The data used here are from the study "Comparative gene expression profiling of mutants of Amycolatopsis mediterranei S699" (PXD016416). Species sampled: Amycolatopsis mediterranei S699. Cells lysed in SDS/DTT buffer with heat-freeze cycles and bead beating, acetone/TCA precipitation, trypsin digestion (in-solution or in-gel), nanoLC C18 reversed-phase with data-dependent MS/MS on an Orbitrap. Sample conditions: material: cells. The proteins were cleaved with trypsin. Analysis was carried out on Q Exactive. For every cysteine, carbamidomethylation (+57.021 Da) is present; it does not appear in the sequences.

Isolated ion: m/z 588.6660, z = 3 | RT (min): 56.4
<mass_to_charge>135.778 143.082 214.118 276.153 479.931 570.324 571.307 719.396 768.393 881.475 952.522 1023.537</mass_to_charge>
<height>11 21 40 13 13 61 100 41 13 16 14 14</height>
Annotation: 719.396 (y_13++), 214.118 (b_3), 143.082 (b_2), 881.475 (y_7), 952.522 (y_8), 768.393 (y_6)
Best hit: AAAIPGLFAALHDLVER
Reliability: 0.90
Close rivals: n/a
Modified residues: none | Calculated monoisotopic mass: 1762.9730 Da | Precursor error: +1.8 ppm | Explained intensity: 41% | Protein match: NADH-quinone oxidoreductase (RAM_02695, A0A9R0NR27) | Protein's organism: Amycolatopsis mediterranei | Precursor neutral mass: 1762.976 Da | Order not shown by the fragments: P5-A9, H12-R17